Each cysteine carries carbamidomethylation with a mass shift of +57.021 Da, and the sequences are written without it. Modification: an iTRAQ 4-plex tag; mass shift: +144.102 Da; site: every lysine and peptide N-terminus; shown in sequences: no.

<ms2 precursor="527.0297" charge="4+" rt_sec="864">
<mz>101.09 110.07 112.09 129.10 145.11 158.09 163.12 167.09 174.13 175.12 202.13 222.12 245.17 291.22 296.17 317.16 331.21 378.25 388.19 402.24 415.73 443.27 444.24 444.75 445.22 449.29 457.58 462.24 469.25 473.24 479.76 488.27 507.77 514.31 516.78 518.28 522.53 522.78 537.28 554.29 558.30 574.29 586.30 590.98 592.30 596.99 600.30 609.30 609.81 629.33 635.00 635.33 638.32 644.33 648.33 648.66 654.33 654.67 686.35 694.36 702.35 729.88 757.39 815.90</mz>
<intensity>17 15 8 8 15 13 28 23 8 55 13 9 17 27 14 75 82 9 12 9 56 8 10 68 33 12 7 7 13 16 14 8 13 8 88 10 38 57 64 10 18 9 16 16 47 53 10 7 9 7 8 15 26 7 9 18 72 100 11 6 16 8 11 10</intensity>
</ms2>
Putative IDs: no peptide assigned
Precursor neutral mass: 2104.090 Da

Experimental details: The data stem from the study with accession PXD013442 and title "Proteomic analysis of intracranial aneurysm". The sample comes from Homo sapiens. Recorded for this sample: material: brain vessel tissue; groups in itraq mix: control and three intracranial aneurysm subgroups (pooled). The sample was digested using trypsin. Setup: LTQ Orbitrap, HCD.